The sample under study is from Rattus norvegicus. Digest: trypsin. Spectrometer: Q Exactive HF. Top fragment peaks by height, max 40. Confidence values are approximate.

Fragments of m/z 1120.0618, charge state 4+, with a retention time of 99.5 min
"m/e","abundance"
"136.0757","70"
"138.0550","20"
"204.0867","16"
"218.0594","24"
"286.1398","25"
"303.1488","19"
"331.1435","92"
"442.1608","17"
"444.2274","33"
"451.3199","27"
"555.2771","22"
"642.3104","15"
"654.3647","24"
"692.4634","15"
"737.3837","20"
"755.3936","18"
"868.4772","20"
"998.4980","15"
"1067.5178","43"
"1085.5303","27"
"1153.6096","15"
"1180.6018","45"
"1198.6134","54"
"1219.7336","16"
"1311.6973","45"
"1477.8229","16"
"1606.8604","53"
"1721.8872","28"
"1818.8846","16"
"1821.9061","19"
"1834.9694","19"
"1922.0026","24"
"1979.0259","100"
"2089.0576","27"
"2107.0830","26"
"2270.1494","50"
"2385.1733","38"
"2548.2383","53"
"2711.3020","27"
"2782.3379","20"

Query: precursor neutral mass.
By the relation M = (m/z − 1.00728) × 4, M is 4476.218 Da.

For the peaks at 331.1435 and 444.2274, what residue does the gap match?
The residue mass of leucine or isoleucine (L/I) is 113.0841, which matches the gap of 113.0839.

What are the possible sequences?
C(cam)GILPISQESLILGDVAYYDYQGSLDEEEERIELQK(tmtpro) - 99%

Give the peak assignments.
451.3199 [y1] | 692.4634 [y3] | 1219.7336 [y7] | 1477.8229 [y9] | 1606.8604 [y10] | 1721.8872 [y11] | 1834.9694 [y12] | 1922.0026 [y13] | 1979.0259 [y14] | 2107.0830 [y15] | 2270.1494 [y16] | 2385.1733 [y17] | 2548.2383 [y18] | 2711.3020 [y19] | 2782.3379 [y20] | 218.0594 [b2] | 331.1435 [b3] | 444.2274 [b4] | 654.3647 [b6] | 998.4980 [b9] | 1085.5303 [b10] | 1198.6134 [b11] | 1311.6973 [b12] | 2089.0576 [y15-H2O] | 1067.5178 [b10-H2O] | 1180.6018 [b11-H2O] | 303.1488 [a3] | 286.1398 [internal-LGD] | 442.1608 [internal-YYD] | 555.2771 [internal-PISQE] | 642.3104 [internal-PISQES] | 136.0757 [Imm-Y]

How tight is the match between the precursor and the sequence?
We calculate m/z 1120.0627, so the error is -0.8 ppm.